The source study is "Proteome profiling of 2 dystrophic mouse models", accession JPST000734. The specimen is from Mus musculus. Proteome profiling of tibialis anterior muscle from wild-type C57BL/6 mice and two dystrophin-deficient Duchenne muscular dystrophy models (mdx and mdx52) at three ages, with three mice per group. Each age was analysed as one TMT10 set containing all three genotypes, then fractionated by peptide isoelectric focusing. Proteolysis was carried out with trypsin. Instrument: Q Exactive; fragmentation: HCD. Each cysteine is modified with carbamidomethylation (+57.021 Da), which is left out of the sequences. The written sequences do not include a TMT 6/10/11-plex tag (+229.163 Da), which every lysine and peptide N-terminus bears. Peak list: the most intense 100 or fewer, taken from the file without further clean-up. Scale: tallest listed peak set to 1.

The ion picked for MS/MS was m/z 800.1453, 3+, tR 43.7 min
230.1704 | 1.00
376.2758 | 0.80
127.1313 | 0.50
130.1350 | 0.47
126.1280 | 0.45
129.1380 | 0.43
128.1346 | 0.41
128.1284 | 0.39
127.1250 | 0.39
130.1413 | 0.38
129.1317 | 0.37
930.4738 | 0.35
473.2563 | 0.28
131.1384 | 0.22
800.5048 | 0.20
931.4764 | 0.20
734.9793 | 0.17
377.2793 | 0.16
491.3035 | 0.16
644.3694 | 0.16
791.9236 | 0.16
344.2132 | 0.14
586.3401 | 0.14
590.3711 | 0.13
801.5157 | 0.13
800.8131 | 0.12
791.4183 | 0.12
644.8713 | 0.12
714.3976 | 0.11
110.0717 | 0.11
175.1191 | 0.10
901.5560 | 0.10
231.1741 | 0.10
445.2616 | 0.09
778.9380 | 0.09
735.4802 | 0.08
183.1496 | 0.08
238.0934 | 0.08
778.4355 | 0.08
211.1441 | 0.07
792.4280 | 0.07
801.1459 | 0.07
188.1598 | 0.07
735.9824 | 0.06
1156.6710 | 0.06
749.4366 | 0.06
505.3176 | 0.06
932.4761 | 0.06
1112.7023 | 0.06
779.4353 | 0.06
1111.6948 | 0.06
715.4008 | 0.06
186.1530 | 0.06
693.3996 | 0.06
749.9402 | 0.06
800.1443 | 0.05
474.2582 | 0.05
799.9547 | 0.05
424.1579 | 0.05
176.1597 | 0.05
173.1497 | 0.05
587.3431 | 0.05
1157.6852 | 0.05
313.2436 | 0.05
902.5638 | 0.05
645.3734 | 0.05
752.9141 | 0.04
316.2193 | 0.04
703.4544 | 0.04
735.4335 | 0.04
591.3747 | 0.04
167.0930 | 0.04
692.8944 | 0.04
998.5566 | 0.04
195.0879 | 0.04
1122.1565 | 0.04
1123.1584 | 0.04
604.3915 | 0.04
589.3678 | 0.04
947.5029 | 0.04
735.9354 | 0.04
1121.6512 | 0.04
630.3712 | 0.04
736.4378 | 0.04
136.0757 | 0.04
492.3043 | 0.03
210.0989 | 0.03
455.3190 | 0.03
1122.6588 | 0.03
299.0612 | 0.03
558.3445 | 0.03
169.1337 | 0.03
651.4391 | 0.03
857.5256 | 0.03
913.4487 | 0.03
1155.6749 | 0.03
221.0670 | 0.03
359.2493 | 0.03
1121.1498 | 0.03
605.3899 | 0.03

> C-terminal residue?
Lysine, symbol K.

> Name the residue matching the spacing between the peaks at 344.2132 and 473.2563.
The interval measures 129.0431 and matches glutamate (E), residue mass 129.0426.

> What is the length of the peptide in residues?
It has 15 residues.

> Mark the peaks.
- 230.1704: cleaved tag
- 376.2758: y1
- 127.1313: tag reporter
- 130.1350: tag reporter
- 126.1280: tag reporter
- 129.1380: tag reporter
- 128.1346: tag reporter
- 128.1284: tag reporter
- 127.1250: tag reporter
- 130.1413: tag reporter
- 129.1317: tag reporter
- 930.4738: b6
- 473.2563: b2
- 131.1384: tag reporter
- 931.4764: b6 iso1
- 734.9793: y9++
- 377.2793: y1 iso1
- 491.3035: y2
- 644.3694: b7++
- 344.2132: b1
- 586.3401: b3
- 590.3711: y3
- 644.8713: b7++ iso1
- 714.3976: b4
- 901.5560: y6
- 231.1741: cleaved tag iso1
- 445.2616: a2
- 735.4802: y9++ iso1
- 183.1496: internal-PI-CO
- 211.1441: internal-PI
- 735.9824: y9++ iso2
- 749.4366: b9++
- 932.4761: b6 iso2
- 1112.7023: y8 iso1
- 1111.6948: y8
- 715.4008: b4 iso1
- 693.3996: b8++ iso1
- 749.9402: b9++ iso1
- 800.1443: precursor+++
- 474.2582: b2 iso1
- 587.3431: b3 iso1
- 902.5638: y6 iso1
- 645.3734: b7++ iso2
- 316.2193: a1
- 703.4544: y4
- 591.3747: y3 iso1
- 692.8944: b8++
- 492.3043: y2 iso1
- 455.3190: internal-KP
- 558.3445: a3
- 913.4487: b6-NH3
- 359.2493: y1-NH3

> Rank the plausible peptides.
NELQTDKPITPLVDK (99%)

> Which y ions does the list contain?
y1, y2, y3, y4, y6, y8 and y9.

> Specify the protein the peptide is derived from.
Damage-control phosphatase ARMT1 (Armt1, A6H630), residues 67 to 81.